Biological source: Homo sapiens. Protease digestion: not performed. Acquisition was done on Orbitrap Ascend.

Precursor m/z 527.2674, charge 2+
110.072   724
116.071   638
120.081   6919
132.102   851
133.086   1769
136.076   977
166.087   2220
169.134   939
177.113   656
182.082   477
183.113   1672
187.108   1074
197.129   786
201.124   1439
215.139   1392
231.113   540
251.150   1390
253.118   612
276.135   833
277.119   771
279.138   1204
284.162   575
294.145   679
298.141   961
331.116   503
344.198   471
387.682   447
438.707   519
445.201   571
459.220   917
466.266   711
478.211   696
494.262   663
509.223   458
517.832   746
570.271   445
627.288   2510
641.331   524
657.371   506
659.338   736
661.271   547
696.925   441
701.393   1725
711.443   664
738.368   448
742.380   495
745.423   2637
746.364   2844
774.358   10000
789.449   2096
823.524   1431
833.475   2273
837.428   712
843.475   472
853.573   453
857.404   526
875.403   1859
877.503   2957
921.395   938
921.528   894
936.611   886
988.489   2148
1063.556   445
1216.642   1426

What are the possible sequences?
1. EVSPVFTQF: high

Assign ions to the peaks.
imm. F 120.081
y1 166.087
a2 201.124
y2-H2O 276.135
y2-NH3 277.119
y2 294.145
b3-H2O 298.141
b5-H2O 494.262
y5 641.331
b6 659.338
b7-H2O 742.380

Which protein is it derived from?
Phosphatidylinositol-3,5-bisphosphate 3-phosphatase MTMR6 (MTMR6, Q9Y217), residues 392 to 400.

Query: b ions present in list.
b6.

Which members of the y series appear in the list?
y1, y2 and y5.